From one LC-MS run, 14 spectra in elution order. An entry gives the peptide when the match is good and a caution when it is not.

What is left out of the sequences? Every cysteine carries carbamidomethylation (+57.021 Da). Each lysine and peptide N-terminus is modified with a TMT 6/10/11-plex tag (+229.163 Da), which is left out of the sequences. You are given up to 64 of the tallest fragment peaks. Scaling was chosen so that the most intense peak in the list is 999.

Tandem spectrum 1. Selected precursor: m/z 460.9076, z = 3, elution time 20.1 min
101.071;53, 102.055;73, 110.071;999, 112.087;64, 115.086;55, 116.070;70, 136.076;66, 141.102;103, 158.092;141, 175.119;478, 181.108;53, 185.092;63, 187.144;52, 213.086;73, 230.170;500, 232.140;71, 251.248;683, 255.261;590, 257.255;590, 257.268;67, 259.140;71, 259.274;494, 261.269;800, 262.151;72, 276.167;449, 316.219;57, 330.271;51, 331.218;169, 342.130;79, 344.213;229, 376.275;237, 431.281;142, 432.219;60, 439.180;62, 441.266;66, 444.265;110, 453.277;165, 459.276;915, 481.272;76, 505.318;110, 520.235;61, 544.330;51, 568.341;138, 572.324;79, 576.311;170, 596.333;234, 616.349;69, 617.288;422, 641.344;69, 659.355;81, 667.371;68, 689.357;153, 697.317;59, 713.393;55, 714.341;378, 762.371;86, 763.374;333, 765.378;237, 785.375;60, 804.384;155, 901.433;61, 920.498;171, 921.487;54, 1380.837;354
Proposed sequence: TQHAPPEDTR
ID confidence: 0.99
Bond coverage: 8 of 9
Measured neutral mass: 1379.701 Da
Assigned peaks:
110.071  H immonium
459.276  b2
230.170  whole tag
175.119  y1
276.167  y2
617.288  y5
714.341  y6
596.333  b3
331.218  b1
431.281  a2
158.092  y1-NH3
568.341  a3
342.130  PED internal
102.055  E immonium
259.140  y2-NH3
667.371  b4
441.266  b2-H2O
112.087  R-NH3 immonium
439.180  PPED internal
520.235  y4
785.375  y7
697.317  y6-NH3
101.071  Q immonium

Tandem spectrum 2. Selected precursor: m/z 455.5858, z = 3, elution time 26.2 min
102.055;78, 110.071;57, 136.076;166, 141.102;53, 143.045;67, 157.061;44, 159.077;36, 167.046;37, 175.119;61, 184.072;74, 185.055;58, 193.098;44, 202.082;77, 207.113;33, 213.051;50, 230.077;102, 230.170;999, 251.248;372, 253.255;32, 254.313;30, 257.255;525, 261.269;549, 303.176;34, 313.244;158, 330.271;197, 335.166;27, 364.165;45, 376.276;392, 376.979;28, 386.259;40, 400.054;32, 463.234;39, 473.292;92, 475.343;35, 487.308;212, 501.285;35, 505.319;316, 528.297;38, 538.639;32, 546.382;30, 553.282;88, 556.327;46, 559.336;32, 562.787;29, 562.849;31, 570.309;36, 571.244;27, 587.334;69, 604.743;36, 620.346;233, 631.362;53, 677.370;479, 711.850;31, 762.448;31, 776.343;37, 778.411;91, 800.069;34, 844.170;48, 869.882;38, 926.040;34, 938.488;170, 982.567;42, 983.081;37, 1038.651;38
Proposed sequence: ATQGTGDEK
ID confidence: 0.80
Measured neutral mass: 1363.736 Da
Assigned peaks:
230.170  whole tag
677.370  y4
376.276  y1
505.319  y2
620.346  y3
487.308  y2-H2O
778.411  y5
102.055  E immonium
587.334  b4
570.309  b4-NH3

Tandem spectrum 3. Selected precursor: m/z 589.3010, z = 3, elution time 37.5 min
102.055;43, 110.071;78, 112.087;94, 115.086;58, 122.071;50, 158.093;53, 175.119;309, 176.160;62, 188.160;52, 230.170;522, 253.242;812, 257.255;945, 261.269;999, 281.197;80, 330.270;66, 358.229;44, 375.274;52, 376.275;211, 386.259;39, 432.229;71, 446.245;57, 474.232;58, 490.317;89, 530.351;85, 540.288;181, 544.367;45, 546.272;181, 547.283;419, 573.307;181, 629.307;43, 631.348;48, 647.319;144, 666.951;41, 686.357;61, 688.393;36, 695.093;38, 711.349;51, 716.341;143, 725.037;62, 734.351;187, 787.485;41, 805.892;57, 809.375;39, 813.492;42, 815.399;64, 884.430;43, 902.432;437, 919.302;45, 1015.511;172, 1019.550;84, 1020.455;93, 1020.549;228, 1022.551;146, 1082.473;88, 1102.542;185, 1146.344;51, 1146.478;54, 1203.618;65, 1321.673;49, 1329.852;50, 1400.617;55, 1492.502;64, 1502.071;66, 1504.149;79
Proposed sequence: DSNTSLSERPSTSR
ID confidence: 0.98
Bond coverage: 7 of 13
Measured neutral mass: 1764.881 Da
Assigned peaks:
230.170  whole tag
902.432  y8-NH3
547.283  y5
175.119  y1
734.351  b5
1102.542  y10-NH3
546.272  b3
1015.511  y9-NH3
647.319  b4
716.341  b5-H2O
112.087  R-NH3 immonium
432.229  b2
815.399  y7-NH3
686.357  y6-NH3
158.093  y1-NH3
711.349  y13^2
102.055  E immonium
629.307  b4-H2O

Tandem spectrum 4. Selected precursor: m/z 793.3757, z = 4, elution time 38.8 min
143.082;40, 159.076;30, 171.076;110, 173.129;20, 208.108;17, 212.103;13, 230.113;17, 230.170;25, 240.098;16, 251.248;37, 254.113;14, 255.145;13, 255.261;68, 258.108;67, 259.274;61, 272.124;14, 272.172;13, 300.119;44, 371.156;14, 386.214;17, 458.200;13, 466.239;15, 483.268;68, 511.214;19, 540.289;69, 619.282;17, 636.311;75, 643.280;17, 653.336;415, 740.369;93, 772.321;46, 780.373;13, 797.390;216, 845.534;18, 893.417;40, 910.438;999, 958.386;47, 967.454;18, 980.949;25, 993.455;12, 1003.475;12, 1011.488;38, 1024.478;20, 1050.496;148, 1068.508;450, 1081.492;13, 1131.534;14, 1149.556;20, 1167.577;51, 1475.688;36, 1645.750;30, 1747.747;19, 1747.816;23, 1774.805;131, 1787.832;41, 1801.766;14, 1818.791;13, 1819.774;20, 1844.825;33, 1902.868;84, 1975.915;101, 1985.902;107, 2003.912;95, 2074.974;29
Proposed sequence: none found
Measured neutral mass: 3169.474 Da

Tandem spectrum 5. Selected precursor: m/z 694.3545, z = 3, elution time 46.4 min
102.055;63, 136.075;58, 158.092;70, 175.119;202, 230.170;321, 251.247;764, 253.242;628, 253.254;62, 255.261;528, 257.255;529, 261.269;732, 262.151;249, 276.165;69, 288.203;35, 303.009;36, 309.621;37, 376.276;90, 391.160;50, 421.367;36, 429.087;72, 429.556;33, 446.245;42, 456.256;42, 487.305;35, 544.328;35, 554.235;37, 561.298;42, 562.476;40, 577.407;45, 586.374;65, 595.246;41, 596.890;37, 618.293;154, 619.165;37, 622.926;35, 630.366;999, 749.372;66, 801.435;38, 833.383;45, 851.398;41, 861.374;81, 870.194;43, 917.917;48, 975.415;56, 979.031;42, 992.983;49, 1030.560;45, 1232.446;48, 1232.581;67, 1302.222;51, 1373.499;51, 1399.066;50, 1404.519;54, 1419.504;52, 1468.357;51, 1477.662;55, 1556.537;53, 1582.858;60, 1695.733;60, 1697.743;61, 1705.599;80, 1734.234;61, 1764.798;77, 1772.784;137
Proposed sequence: SEGDNENKTSVAESR
ID confidence: 0.90
Bond coverage: 8 of 14
Measured neutral mass: 2080.042 Da
Assigned peaks:
230.170  whole tag
262.151  y2
175.119  y1
618.293  b4
861.374  b6
158.092  y1-NH3
749.372  y7
102.055  E immonium
975.415  b7
833.383  a6
561.298  y5
446.245  b2

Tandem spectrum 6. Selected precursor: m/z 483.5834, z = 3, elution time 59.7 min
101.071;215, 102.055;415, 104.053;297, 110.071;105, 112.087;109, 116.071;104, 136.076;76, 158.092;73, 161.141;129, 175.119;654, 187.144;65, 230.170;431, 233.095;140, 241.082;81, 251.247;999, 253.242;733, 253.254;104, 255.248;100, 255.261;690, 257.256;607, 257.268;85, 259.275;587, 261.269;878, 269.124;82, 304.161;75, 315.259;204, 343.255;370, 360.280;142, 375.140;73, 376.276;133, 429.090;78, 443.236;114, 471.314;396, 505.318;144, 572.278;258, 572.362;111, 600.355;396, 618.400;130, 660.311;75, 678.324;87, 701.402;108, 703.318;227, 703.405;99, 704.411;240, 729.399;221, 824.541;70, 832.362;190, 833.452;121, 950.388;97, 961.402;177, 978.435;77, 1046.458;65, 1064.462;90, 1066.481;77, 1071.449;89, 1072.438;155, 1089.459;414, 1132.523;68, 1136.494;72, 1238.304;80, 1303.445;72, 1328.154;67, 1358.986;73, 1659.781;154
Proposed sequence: IQEEMERER
ID confidence: 0.95
Bond coverage: 6 of 8
Measured neutral mass: 1447.728 Da
Assigned peaks:
175.119  y1
230.170  whole tag
102.055  E immonium
1089.459  y8-NH3
600.355  b3
471.314  b2
343.255  b1
104.053  M immonium
572.278  y4-NH3
703.318  y5-NH3
729.399  b4
101.071  Q immonium
315.259  a1
832.362  y6-NH3
961.402  y7-NH3
443.236  y3-NH3
572.362  a3
112.087  R-NH3 immonium
701.402  a4
978.435  y7
304.161  y2
158.092  y1-NH3

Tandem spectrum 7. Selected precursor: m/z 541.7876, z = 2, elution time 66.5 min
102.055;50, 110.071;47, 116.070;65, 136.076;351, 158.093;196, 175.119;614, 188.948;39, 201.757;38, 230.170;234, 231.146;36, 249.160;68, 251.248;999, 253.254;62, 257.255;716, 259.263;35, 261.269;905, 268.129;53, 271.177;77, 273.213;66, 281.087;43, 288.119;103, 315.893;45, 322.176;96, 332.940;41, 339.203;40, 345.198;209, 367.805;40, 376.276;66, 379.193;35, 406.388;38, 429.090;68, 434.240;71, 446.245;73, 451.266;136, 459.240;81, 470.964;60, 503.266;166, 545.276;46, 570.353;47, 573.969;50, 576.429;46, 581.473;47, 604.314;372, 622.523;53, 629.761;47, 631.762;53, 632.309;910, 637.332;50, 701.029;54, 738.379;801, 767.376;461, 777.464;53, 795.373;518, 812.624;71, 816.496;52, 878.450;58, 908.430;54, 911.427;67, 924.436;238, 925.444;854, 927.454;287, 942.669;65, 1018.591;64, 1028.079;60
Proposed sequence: DTGEYLR
ID confidence: 0.80
Measured neutral mass: 1081.561 Da
Assigned peaks:
632.309  b4
738.379  y6
175.119  y1
795.373  b5
767.376  a5
604.314  a4
136.076  Y immonium
230.170  whole tag
345.198  b1
158.093  y1-NH3
503.266  b3
451.266  y3
288.119  TGE internal
271.177  y2-NH3
446.245  b2
434.240  y3-NH3
637.332  y5
102.055  E immonium

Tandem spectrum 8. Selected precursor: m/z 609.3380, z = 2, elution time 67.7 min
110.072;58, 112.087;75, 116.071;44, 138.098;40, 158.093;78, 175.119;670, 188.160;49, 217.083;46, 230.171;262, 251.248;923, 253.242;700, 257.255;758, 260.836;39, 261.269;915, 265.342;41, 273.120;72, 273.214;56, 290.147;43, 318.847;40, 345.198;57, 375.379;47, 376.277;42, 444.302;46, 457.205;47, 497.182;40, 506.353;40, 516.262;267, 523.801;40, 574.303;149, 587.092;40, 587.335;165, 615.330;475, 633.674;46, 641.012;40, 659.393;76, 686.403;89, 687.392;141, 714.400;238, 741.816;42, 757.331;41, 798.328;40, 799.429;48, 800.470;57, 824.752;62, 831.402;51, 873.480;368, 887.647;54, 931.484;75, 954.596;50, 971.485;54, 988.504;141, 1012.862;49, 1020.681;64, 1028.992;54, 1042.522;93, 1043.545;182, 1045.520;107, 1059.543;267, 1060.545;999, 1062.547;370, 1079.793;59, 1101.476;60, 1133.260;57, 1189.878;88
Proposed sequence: DGNVVITDR
ID confidence: 0.85
Bond coverage: 6 of 8
Measured neutral mass: 1216.661 Da
Assigned peaks:
175.119  y1
615.330  b4
873.480  y8
516.262  b3
230.171  whole tag
714.400  b5
587.335  a4
686.403  a5
158.093  y1-NH3
112.087  R-NH3 immonium
273.120  y2-NH3
345.198  b1
799.429  y7-NH3
290.147  y2

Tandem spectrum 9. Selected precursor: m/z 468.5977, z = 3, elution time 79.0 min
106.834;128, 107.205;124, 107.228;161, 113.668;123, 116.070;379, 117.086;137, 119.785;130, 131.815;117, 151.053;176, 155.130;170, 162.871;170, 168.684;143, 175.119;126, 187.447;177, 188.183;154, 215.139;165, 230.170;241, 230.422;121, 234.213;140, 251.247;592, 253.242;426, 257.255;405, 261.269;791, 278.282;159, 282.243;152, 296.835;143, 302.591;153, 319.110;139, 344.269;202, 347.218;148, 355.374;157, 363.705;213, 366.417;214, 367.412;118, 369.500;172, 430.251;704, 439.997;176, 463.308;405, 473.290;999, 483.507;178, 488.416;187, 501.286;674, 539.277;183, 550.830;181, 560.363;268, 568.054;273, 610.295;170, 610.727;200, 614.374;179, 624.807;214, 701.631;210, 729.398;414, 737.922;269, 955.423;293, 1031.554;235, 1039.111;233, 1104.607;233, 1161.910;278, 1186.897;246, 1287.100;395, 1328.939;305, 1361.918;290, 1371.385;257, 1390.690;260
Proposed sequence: EAALDDPSK
ID confidence: 0.98
Bond coverage: 6 of 8
Measured neutral mass: 1402.771 Da
Assigned peaks:
473.290  a3
430.251  b2
501.286  b3
729.398  b5
463.308  y2
560.363  y3
230.170  whole tag
614.374  b4

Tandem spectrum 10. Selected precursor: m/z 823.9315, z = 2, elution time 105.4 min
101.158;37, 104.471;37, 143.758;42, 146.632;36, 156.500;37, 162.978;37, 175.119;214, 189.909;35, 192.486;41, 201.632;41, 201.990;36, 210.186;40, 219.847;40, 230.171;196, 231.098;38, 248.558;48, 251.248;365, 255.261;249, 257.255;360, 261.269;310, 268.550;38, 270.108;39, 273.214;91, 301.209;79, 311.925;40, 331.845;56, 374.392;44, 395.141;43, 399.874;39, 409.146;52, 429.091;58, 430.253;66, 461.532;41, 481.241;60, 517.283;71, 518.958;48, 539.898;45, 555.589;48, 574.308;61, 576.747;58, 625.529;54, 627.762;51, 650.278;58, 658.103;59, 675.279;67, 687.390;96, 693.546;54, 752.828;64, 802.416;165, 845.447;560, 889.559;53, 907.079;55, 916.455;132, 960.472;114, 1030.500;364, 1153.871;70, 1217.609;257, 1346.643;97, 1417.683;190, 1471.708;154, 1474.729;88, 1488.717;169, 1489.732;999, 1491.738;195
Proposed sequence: AESGLDGGNLSLER
ID confidence: 0.99
Bond coverage: 9 of 13
Measured neutral mass: 1645.848 Da
Assigned peaks:
845.447  y8
1030.500  b9
1217.609  y12
175.119  y1
230.171  whole tag
802.416  b6
916.455  b8
960.472  y9
1346.643  y13
687.390  b5
273.214  a1
301.209  b1
517.283  b3
430.253  b2
574.308  b4

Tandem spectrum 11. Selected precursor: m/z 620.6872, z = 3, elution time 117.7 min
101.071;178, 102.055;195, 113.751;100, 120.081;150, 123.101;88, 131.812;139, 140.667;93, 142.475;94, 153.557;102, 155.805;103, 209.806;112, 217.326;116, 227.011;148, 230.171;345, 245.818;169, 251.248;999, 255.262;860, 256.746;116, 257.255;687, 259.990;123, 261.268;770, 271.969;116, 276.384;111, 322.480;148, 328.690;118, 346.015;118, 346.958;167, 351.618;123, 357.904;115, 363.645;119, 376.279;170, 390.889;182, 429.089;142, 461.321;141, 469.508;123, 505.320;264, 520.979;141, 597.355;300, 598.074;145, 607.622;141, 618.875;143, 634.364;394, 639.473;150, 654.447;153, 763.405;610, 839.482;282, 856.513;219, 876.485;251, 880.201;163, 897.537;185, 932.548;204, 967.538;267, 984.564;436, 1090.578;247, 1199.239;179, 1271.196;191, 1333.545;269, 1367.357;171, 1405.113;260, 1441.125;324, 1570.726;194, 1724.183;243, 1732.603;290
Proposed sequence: VREIEQLEEEK
ID confidence: 0.90
Bond coverage: 6 of 10
Measured neutral mass: 1859.040 Da
Assigned peaks:
763.405  y4
984.564  b6
634.364  y3
230.171  whole tag
597.355  b3-NH3
839.482  b5-NH3
967.538  b6-NH3
505.320  y2
876.485  y5
856.513  b5
102.055  E immonium
101.071  Q immonium
376.279  y1

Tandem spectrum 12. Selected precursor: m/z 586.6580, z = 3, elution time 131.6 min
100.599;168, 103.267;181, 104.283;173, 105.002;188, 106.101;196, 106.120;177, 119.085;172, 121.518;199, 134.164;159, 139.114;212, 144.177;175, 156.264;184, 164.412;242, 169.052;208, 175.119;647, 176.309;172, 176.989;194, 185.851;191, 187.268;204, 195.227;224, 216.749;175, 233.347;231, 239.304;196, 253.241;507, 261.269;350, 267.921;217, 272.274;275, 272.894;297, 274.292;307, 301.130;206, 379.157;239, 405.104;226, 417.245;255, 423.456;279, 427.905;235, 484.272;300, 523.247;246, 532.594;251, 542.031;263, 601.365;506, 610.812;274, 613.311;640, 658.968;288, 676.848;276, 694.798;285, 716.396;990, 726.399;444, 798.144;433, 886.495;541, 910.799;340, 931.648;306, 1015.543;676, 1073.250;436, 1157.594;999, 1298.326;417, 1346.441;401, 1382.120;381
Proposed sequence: RDELEGLDLAIER
ID confidence: 0.85
Bond coverage: 6 of 12
Measured neutral mass: 1756.952 Da
Assigned peaks:
1157.594  b8
716.396  y6
1015.543  y9
175.119  y1
613.311  b3-NH3
886.495  y8
601.365  y5
726.399  b4-NH3
484.272  b2-NH3
417.245  y3

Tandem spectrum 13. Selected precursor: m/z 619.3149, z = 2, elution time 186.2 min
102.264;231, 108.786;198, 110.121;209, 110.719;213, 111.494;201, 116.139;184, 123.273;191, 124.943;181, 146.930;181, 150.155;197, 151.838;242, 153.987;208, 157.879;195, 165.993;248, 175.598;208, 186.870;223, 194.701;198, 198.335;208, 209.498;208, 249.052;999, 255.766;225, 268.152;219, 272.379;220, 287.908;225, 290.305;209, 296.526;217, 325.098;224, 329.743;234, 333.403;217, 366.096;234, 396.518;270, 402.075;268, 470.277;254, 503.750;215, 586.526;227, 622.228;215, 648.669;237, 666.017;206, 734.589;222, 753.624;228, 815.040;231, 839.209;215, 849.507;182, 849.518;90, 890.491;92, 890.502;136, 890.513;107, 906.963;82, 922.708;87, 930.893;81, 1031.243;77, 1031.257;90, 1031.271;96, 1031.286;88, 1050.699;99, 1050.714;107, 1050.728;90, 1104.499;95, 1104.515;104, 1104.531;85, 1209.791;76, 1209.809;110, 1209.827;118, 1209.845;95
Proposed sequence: no peptide assigned
Measured neutral mass: 1236.615 Da

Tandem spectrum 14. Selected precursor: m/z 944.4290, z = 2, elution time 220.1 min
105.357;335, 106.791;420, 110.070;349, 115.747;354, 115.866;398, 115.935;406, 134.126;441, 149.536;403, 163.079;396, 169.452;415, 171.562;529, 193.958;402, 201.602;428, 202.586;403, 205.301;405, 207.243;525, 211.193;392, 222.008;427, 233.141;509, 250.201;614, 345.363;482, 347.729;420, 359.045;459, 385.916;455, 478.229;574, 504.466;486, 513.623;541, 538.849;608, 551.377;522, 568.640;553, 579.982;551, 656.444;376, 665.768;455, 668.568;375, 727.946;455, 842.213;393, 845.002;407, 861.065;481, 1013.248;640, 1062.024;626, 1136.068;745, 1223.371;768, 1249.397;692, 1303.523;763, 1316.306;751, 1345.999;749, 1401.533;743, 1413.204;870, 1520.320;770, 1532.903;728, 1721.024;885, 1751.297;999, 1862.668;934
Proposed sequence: unassigned
Measured neutral mass: 1886.843 Da

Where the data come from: The sample comes from Mytilus galloprovincialis. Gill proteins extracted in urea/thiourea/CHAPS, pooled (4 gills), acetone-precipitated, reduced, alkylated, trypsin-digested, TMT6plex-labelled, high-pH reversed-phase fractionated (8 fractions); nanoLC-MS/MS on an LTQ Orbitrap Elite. Experimental condition: run type: fraction series; material: gills; mixed conditions: control, solvent control (acetone) and TDCPP 10 µg/L at 7 and 28 days; extract: high pH reversed-phase peptide fraction; fraction: fraction 1. Proteolysis: trypsin. Spectra from LTQ Orbitrap Elite.